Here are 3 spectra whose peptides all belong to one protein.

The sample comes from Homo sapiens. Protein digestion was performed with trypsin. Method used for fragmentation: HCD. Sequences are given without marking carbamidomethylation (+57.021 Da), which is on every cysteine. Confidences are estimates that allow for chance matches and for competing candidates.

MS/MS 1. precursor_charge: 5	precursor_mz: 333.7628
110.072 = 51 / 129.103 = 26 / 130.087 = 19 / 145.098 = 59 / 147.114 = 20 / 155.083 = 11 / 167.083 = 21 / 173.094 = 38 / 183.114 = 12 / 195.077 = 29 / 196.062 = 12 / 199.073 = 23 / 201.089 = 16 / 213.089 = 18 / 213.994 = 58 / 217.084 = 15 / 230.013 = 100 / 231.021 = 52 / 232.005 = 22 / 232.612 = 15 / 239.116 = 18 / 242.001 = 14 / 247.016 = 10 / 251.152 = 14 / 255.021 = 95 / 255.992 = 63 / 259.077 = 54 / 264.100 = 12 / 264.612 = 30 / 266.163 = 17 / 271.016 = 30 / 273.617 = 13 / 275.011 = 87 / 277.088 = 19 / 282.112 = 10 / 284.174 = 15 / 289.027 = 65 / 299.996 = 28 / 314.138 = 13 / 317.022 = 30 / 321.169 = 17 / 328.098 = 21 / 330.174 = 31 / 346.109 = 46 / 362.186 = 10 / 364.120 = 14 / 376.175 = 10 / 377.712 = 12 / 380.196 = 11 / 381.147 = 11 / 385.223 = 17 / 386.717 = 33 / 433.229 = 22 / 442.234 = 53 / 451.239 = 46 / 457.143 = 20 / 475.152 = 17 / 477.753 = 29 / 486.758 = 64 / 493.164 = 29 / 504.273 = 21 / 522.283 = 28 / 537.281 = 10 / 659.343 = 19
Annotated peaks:
immonium H	110.072
y1-H2O	129.103
y1-NH3	130.087
y1	147.114
b2-CH4SO	213.089
b2-H2O	259.077
y2-H2O	266.163
b2	277.088
y2	284.174
y5-H2O++	321.169
y5++	330.174
b3-H2O	346.109
int ELH-H2O	362.186
b3	364.120
int HHT	376.175
y6-H2O++	377.712
int ELH	380.196
y3	385.223
y6++	386.717
y7-H2O++	442.234
y7++	451.239
b4-H2O	475.152
y8-H2O++	477.753
y8++	486.758
b4	493.164
y4-H2O	504.273
y4	522.283
y9++	537.281
y5	659.343
Suggested sequence: EM[Oxidation]SEVTAELHHTHK (0.99)

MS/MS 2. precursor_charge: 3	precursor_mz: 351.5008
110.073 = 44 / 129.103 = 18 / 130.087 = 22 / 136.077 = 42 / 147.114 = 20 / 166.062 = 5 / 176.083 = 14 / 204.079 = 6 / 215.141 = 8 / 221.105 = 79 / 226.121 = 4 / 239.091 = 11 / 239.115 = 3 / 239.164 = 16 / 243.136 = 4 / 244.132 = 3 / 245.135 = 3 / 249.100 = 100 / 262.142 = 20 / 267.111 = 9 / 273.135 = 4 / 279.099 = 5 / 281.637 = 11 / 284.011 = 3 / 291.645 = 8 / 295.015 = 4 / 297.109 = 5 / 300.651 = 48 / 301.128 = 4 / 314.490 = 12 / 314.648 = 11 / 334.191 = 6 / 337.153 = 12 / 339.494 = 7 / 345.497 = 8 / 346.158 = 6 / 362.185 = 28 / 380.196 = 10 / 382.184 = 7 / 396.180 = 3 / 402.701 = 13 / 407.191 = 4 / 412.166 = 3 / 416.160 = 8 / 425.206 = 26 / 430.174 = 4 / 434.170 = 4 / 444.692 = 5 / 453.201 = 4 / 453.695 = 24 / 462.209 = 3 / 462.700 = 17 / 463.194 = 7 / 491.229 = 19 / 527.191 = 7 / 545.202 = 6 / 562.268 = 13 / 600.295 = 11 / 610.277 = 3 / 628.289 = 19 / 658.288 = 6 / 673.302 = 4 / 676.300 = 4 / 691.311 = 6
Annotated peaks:
immonium H	110.073
y1-H2O	129.103
y1-NH3	130.087
immonium Y	136.077
y1	147.114
int LE-CO	215.141
a2	221.105
int EH-CO	239.115
int LE	243.136
y2-H2O	244.132
b2	249.100
y2	262.142
int EH	267.111
int YD	279.099
y4++	281.637
y7+++	314.490
b5++	314.648
a3	334.191
y5-H2O++	337.153
p-H2O+++	345.497
y5++	346.158
b3	362.185
int HLE	380.196
b6++	396.180
y6++	402.701
y3-H2O	407.191
int EHY-H2O	412.166
int HYD	416.160
y3	425.206
int EHY	430.174
b7-H2O++	444.692
b7++	453.695
b4	491.229
int EHYD	545.202
y4	562.268
a5	600.295
b5-H2O	610.277
b5	628.289
y5-H2O	673.302
y5	691.311
Suggested sequence: [Gln->pyro-Glu]-QHLEHYDK (0.99)

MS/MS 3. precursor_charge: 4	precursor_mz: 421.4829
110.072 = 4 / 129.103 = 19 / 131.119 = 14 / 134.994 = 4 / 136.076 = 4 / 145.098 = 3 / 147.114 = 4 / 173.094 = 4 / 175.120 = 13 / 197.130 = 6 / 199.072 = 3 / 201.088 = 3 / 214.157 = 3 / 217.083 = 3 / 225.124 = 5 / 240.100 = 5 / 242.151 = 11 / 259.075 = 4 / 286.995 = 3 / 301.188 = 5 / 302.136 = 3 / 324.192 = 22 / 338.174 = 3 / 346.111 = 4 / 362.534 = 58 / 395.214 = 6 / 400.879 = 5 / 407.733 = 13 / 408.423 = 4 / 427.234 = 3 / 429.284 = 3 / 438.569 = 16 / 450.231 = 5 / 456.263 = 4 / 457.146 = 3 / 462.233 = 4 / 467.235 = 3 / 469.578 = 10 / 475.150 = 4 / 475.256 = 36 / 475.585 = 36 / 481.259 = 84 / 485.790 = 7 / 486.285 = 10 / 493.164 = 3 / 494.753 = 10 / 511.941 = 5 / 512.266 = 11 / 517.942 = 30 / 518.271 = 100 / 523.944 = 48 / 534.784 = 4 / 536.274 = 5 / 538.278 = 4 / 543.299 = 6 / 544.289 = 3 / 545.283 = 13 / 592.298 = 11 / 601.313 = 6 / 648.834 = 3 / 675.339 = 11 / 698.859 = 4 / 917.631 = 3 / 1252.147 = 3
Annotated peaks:
y1	175.120
int PV	197.130
int SE-H2O	199.072
a2	214.157
int SE	217.083
b2-NH3	225.124
b2	242.151
y8+++	324.192
y9+++	362.534
y10+++	400.879
y7++	407.733
y11+++	438.569
y4	462.233
y12+++	481.259
y13+++	523.944
y9-NH3++	534.784
y9++	543.299
y10-NH3++	592.298
y5-NH3	601.313
Suggested sequence: LQQLDDRPVRASER (0.99)

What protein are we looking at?
Centrosomal protein of 72 kDa (CEP72, Q9P209).

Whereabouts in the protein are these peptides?
LQQLDDRPVRASER (131-144), EMSEVTAELHHTHK (498-511), QHLEHYDK (573-580).

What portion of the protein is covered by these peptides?
Covered residues: 36/647 (6%).